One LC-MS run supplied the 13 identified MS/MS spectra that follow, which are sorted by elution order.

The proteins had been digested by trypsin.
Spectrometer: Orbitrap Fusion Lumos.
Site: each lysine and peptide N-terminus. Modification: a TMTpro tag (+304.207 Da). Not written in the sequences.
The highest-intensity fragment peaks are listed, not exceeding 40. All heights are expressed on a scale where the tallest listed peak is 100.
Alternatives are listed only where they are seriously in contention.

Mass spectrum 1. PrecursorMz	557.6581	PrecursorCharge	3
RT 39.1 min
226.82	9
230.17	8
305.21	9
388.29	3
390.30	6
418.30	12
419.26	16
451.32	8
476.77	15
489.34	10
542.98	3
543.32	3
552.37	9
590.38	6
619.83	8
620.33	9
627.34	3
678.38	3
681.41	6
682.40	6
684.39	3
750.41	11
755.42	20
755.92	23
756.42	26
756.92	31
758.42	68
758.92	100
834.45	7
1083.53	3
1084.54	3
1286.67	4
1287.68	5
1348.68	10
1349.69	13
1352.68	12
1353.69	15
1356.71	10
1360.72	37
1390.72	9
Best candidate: IATEDRETK (99%)
Interpreted peaks:
226.82	9 = none
230.17	8 = none
305.21	9 = intact tag
388.29	3 = none
390.30	6 = a1
418.30	12 = b1
419.26	16 = y4++
451.32	8 = y1
476.77	15 = y5++
489.34	10 = b2
542.98	3 = none
543.32	3 = none
552.37	9 = y2
590.38	6 = b3
619.83	8 = none
620.33	9 = none
627.34	3 = y8++
678.38	3 = none
681.41	6 = y3
682.40	6 = none
684.39	3 = none
750.41	11 = none
755.42	20 = none
755.92	23 = none
756.42	26 = none
756.92	31 = none
758.42	68 = none
758.92	100 = none
834.45	7 = b5
1083.53	3 = none
1084.54	3 = none
1286.67	4 = none
1287.68	5 = none
1348.68	10 = none
1349.69	13 = none
1352.68	12 = none
1353.69	15 = none
1356.71	10 = none
1360.72	37 = none
1390.72	9 = none

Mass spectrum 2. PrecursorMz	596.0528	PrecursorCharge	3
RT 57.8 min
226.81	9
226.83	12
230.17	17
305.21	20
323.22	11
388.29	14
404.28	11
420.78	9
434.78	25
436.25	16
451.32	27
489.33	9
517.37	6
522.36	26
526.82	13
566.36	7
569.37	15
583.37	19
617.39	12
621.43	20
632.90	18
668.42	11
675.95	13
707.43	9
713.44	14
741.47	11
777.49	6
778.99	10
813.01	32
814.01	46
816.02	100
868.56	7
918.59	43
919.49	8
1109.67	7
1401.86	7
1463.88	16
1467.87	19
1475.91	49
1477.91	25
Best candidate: MKPSIVAK (99%)
Interpreted peaks:
226.81	9 = none
226.83	12 = none
230.17	17 = none
305.21	20 = intact tag
323.22	11 = none
388.29	14 = none
404.28	11 = none
420.78	9 = none
434.78	25 = b2++
436.25	16 = b1
451.32	27 = y1
489.33	9 = none
517.37	6 = none
522.36	26 = y2
526.82	13 = b4++
566.36	7 = none
569.37	15 = none
583.37	19 = b5++
617.39	12 = internal KPS
621.43	20 = y3
632.90	18 = b6++
668.42	11 = b7++
675.95	13 = y7++
707.43	9 = none
713.44	14 = none
741.47	11 = none
777.49	6 = none
778.99	10 = none
813.01	32 = none
814.01	46 = none
816.02	100 = none
868.56	7 = b2
918.59	43 = y6
919.49	8 = none
1109.67	7 = none
1401.86	7 = none
1463.88	16 = none
1467.87	19 = none
1475.91	49 = none
1477.91	25 = none

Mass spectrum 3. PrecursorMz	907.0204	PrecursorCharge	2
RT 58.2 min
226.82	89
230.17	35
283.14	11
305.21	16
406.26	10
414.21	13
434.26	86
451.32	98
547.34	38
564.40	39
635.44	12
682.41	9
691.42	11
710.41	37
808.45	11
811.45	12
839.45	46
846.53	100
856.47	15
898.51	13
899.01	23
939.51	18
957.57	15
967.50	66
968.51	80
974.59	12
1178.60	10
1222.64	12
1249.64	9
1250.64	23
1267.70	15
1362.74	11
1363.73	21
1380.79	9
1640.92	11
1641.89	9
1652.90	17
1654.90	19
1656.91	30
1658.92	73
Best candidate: EIYEQPNAIK (99%)
Interpreted peaks:
226.82	89 = none
230.17	35 = none
283.14	11 = internal PNA
305.21	16 = intact tag
406.26	10 = a1
414.21	13 = none
434.26	86 = b1
451.32	98 = y1
547.34	38 = b2
564.40	39 = y2
635.44	12 = y3
682.41	9 = a3
691.42	11 = none
710.41	37 = b3
808.45	11 = none
811.45	12 = a4
839.45	46 = b4
846.53	100 = y5
856.47	15 = none
898.51	13 = precursor-NH3++
899.01	23 = precursor-NH3++ M+1
939.51	18 = a5
957.57	15 = y6-NH3
967.50	66 = b5
968.51	80 = b5 M+1
974.59	12 = y6
1178.60	10 = b7
1222.64	12 = none
1249.64	9 = b8
1250.64	23 = none
1267.70	15 = none
1362.74	11 = none
1363.73	21 = none
1380.79	9 = none
1640.92	11 = none
1641.89	9 = none
1652.90	17 = none
1654.90	19 = none
1656.91	30 = none
1658.92	73 = none

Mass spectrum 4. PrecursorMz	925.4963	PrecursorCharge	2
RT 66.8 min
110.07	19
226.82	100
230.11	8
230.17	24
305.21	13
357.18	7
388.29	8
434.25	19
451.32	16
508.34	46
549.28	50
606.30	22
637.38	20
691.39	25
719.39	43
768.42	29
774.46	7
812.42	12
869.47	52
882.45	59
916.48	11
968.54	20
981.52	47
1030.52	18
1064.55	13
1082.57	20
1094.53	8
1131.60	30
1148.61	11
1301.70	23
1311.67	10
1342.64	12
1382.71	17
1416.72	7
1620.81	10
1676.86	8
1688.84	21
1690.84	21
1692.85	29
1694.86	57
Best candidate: EDGIYVTMEGK (99%)
Interpreted peaks:
110.07	19 = none
226.82	100 = none
230.11	8 = none
230.17	24 = none
305.21	13 = intact tag
357.18	7 = none
388.29	8 = none
434.25	19 = b1
451.32	16 = y1
508.34	46 = y2
549.28	50 = b2
606.30	22 = b3
637.38	20 = y3
691.39	25 = a4
719.39	43 = b4
768.42	29 = y4
774.46	7 = none
812.42	12 = none
869.47	52 = y5
882.45	59 = b5
916.48	11 = precursor-H2O++
968.54	20 = y6
981.52	47 = b6
1030.52	18 = none
1064.55	13 = b7-H2O
1082.57	20 = b7
1094.53	8 = none
1131.60	30 = y7
1148.61	11 = none
1301.70	23 = y9
1311.67	10 = none
1342.64	12 = b9
1382.71	17 = none
1416.72	7 = y10
1620.81	10 = none
1676.86	8 = none
1688.84	21 = none
1690.84	21 = none
1692.85	29 = none
1694.86	57 = none

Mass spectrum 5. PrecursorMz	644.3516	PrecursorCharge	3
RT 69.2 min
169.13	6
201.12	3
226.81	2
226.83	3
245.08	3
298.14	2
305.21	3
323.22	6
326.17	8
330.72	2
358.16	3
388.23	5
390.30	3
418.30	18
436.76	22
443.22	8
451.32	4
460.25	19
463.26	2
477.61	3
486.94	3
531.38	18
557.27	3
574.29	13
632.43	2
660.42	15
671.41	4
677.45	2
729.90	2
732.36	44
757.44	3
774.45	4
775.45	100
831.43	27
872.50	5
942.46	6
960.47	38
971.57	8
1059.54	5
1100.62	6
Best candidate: LLEDPVEVSANPSTR (99%)
Interpreted peaks:
169.13	6 = none
201.12	3 = none
226.81	2 = none
226.83	3 = none
245.08	3 = internal ED
298.14	2 = none
305.21	3 = intact tag
323.22	6 = none
326.17	8 = internal PVE
330.72	2 = none
358.16	3 = internal LED
388.23	5 = none
390.30	3 = a1
418.30	18 = b1
436.76	22 = none
443.22	8 = y4-NH3
451.32	4 = none
460.25	19 = y4
463.26	2 = none
477.61	3 = none
486.94	3 = none
531.38	18 = b2
557.27	3 = y5-NH3
574.29	13 = y5
632.43	2 = a3
660.42	15 = b3
671.41	4 = none
677.45	2 = none
729.90	2 = none
732.36	44 = y7
757.44	3 = b4-H2O
774.45	4 = none
775.45	100 = b4
831.43	27 = y8
872.50	5 = b5
942.46	6 = y9-H2O
960.47	38 = y9
971.57	8 = b6
1059.54	5 = y10
1100.62	6 = b7

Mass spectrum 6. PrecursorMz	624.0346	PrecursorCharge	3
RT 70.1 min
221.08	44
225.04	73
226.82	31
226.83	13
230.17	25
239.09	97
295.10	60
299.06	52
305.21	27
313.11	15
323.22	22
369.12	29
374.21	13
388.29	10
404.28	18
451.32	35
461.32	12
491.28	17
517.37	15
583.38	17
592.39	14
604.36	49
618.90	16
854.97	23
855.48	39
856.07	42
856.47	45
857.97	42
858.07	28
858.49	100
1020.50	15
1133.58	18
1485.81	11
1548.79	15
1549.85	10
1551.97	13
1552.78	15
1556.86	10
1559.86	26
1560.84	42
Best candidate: KLALMAMEQAR (90%)
Interpreted peaks:
221.08	44 = none
225.04	73 = none
226.82	31 = none
226.83	13 = none
230.17	25 = none
239.09	97 = none
295.10	60 = none
299.06	52 = none
305.21	27 = intact tag
313.11	15 = none
323.22	22 = none
369.12	29 = none
374.21	13 = y3
388.29	10 = none
404.28	18 = none
451.32	35 = none
461.32	12 = b3++
491.28	17 = none
517.37	15 = none
583.38	17 = b5++
592.39	14 = none
604.36	49 = none
618.90	16 = b6++
854.97	23 = none
855.48	39 = none
856.07	42 = none
856.47	45 = none
857.97	42 = none
858.07	28 = none
858.49	100 = none
1020.50	15 = y9
1133.58	18 = y10
1485.81	11 = none
1548.79	15 = none
1549.85	10 = none
1551.97	13 = none
1552.78	15 = none
1556.86	10 = none
1559.86	26 = none
1560.84	42 = none

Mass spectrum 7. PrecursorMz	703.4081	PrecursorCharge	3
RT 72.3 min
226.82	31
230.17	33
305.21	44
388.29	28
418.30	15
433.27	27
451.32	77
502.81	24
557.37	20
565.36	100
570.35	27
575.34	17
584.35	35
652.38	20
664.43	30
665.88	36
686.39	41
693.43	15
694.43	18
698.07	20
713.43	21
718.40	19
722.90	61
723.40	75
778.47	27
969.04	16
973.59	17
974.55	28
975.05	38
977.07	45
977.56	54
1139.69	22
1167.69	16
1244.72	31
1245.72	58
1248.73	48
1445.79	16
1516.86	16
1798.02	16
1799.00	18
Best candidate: RIPVFSYYNVNK (98%)
Interpreted peaks:
226.82	31 = none
230.17	33 = none
305.21	44 = intact tag
388.29	28 = none
418.30	15 = none
433.27	27 = none
451.32	77 = y1
502.81	24 = b6++
557.37	20 = b2-NH3
565.36	100 = y2
570.35	27 = none
575.34	17 = b7-H2O++
584.35	35 = b7++
652.38	20 = none
664.43	30 = y3
665.88	36 = b8++
686.39	41 = none
693.43	15 = none
694.43	18 = none
698.07	20 = none
713.43	21 = none
718.40	19 = none
722.90	61 = b9++
723.40	75 = b9++ M+1
778.47	27 = y4
969.04	16 = none
973.59	17 = none
974.55	28 = none
975.05	38 = none
977.07	45 = none
977.56	54 = none
1139.69	22 = a7
1167.69	16 = b7
1244.72	31 = none
1245.72	58 = none
1248.73	48 = none
1445.79	16 = none
1516.86	16 = none
1798.02	16 = none
1799.00	18 = none

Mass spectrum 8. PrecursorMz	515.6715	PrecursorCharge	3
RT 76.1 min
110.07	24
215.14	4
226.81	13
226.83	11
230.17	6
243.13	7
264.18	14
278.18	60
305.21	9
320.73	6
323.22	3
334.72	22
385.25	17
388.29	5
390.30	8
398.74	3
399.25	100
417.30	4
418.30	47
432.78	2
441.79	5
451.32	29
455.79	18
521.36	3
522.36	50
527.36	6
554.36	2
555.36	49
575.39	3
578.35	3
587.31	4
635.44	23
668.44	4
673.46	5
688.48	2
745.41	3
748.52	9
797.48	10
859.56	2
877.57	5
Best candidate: LHLELLAK (99%)
Interpreted peaks:
110.07	24 = immonium H
215.14	4 = internal LE-CO
226.81	13 = none
226.83	11 = none
230.17	6 = none
243.13	7 = internal LE
264.18	14 = none
278.18	60 = b2++
305.21	9 = intact tag
320.73	6 = none
323.22	3 = none
334.72	22 = b3++
385.25	17 = none
388.29	5 = none
390.30	8 = a1
398.74	3 = none
399.25	100 = b4++
417.30	4 = none
418.30	47 = b1
432.78	2 = none
441.79	5 = none
451.32	29 = y1
455.79	18 = b5++
521.36	3 = none
522.36	50 = y2
527.36	6 = a2
554.36	2 = none
555.36	49 = b2
575.39	3 = none
578.35	3 = none
587.31	4 = none
635.44	23 = y3
668.44	4 = b3
673.46	5 = none
688.48	2 = none
745.41	3 = none
748.52	9 = y4
797.48	10 = b4
859.56	2 = y5-H2O
877.57	5 = y5

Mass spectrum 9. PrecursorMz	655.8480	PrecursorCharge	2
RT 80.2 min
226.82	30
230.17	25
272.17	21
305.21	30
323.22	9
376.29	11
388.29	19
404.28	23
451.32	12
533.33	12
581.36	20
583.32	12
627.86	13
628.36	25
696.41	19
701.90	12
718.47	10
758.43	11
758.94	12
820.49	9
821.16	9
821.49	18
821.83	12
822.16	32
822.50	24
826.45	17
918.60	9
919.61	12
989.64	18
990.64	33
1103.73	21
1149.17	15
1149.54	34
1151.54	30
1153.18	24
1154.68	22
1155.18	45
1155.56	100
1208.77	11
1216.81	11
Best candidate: YLMNYFR (90%)
Interpreted peaks:
226.82	30 = none
230.17	25 = none
272.17	21 = none
305.21	30 = intact tag
323.22	9 = none
376.29	11 = none
388.29	19 = none
404.28	23 = none
451.32	12 = none
533.33	12 = none
581.36	20 = b2
583.32	12 = none
627.86	13 = none
628.36	25 = none
696.41	19 = none
701.90	12 = none
718.47	10 = none
758.43	11 = none
758.94	12 = none
820.49	9 = none
821.16	9 = none
821.49	18 = none
821.83	12 = none
822.16	32 = none
822.50	24 = none
826.45	17 = b4
918.60	9 = none
919.61	12 = none
989.64	18 = none
990.64	33 = none
1103.73	21 = none
1149.17	15 = none
1149.54	34 = none
1151.54	30 = none
1153.18	24 = none
1154.68	22 = none
1155.18	45 = none
1155.56	100 = none
1208.77	11 = none
1216.81	11 = none

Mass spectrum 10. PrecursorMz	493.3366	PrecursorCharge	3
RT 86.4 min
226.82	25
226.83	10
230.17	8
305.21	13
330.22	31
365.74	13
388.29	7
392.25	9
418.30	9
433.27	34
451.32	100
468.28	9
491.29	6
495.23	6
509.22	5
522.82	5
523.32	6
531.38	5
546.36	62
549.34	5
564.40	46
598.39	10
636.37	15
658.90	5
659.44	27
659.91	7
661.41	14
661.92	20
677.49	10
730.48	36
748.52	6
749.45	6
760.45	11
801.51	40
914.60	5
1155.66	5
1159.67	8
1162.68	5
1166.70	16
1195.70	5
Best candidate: QILAALIK (99%)
Interpreted peaks:
226.82	25 = none
226.83	10 = none
230.17	8 = none
305.21	13 = intact tag
330.22	31 = none
365.74	13 = none
388.29	7 = none
392.25	9 = none
418.30	9 = none
433.27	34 = b1
451.32	100 = y1
468.28	9 = none
491.29	6 = none
495.23	6 = none
509.22	5 = none
522.82	5 = none
523.32	6 = none
531.38	5 = none
546.36	62 = b2
549.34	5 = none
564.40	46 = y2
598.39	10 = none
636.37	15 = none
658.90	5 = none
659.44	27 = b3
659.91	7 = none
661.41	14 = none
661.92	20 = none
677.49	10 = y3
730.48	36 = b4
748.52	6 = y4
749.45	6 = none
760.45	11 = none
801.51	40 = b5
914.60	5 = b6
1155.66	5 = none
1159.67	8 = none
1162.68	5 = none
1166.70	16 = none
1195.70	5 = none

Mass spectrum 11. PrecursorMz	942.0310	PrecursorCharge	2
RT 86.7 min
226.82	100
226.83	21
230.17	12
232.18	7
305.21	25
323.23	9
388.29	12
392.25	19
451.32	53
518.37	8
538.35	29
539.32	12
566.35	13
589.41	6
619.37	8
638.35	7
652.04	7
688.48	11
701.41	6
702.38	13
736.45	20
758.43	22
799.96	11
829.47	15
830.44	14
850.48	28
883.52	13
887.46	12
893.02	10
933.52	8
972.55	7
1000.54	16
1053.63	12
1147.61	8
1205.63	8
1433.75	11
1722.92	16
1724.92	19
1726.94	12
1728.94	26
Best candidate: SFYQGLFGLDK (99%)
Interpreted peaks:
226.82	100 = none
226.83	21 = none
230.17	12 = none
232.18	7 = none
305.21	25 = intact tag
323.23	9 = none
388.29	12 = none
392.25	19 = b1
451.32	53 = y1
518.37	8 = none
538.35	29 = none
539.32	12 = b2
566.35	13 = y2
589.41	6 = none
619.37	8 = none
638.35	7 = none
652.04	7 = none
688.48	11 = none
701.41	6 = none
702.38	13 = b3
736.45	20 = y4
758.43	22 = none
799.96	11 = none
829.47	15 = none
830.44	14 = b4
850.48	28 = none
883.52	13 = y5
887.46	12 = b5
893.02	10 = none
933.52	8 = precursor-NH3++
972.55	7 = a6
1000.54	16 = b6
1053.63	12 = y7
1147.61	8 = b7
1205.63	8 = none
1433.75	11 = none
1722.92	16 = none
1724.92	19 = none
1726.94	12 = none
1728.94	26 = none

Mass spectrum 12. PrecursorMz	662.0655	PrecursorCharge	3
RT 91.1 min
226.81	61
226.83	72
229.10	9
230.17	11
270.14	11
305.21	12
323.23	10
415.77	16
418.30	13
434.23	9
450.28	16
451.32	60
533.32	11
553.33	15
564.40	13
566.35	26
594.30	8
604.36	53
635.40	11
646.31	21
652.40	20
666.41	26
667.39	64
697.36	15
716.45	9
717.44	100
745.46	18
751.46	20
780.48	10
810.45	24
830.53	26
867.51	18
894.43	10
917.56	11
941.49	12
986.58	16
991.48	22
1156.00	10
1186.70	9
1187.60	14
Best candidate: IDAIISSLSITDK (99%)
Interpreted peaks:
226.81	61 = none
226.83	72 = none
229.10	9 = none
230.17	11 = none
270.14	11 = none
305.21	12 = intact tag
323.23	10 = none
415.77	16 = none
418.30	13 = b1
434.23	9 = none
450.28	16 = none
451.32	60 = y1
533.32	11 = b2
553.33	15 = none
564.40	13 = none
566.35	26 = y2
594.30	8 = none
604.36	53 = b3
635.40	11 = none
646.31	21 = none
652.40	20 = none
666.41	26 = none
667.39	64 = y3
697.36	15 = none
716.45	9 = none
717.44	100 = b4
745.46	18 = none
751.46	20 = none
780.48	10 = y4
810.45	24 = none
830.53	26 = b5
867.51	18 = y5
894.43	10 = none
917.56	11 = b6
941.49	12 = none
986.58	16 = b7-H2O
991.48	22 = none
1156.00	10 = none
1186.70	9 = b9-H2O
1187.60	14 = none
Likely co-fragmented peptide: LSFVPMITFPDATSR, 3+, precursor 662.69. Ions: y4 434.23, y6 646.31, b3 652.40, b4 751.46, y8 894.43

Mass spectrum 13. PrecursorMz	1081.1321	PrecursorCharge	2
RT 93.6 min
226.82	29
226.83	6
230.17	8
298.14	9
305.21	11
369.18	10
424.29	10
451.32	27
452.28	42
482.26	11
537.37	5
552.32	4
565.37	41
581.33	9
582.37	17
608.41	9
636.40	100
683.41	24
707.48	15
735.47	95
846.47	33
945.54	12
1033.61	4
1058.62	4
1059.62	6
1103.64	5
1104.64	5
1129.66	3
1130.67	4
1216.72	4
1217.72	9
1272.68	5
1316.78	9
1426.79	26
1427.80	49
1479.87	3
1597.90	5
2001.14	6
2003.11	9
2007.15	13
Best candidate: FLAVPAEALVYTMK (99%)
Interpreted peaks:
226.82	29 = none
226.83	6 = none
230.17	8 = none
298.14	9 = internal PAE
305.21	11 = intact tag
369.18	10 = internal PAEA
424.29	10 = a1
451.32	27 = y1
452.28	42 = b1
482.26	11 = internal PAEAL
537.37	5 = a2
552.32	4 = none
565.37	41 = b2
581.33	9 = internal PAEALV
582.37	17 = y2
608.41	9 = a3
636.40	100 = b3
683.41	24 = y3
707.48	15 = a4
735.47	95 = b4
846.47	33 = y4
945.54	12 = y5
1033.61	4 = none
1058.62	4 = y6
1059.62	6 = none
1103.64	5 = b8
1104.64	5 = b8 M+1
1129.66	3 = y7
1130.67	4 = y7 M+1
1216.72	4 = b9
1217.72	9 = none
1272.68	5 = none
1316.78	9 = none
1426.79	26 = y10
1427.80	49 = none
1479.87	3 = none
1597.90	5 = none
2001.14	6 = none
2003.11	9 = none
2007.15	13 = none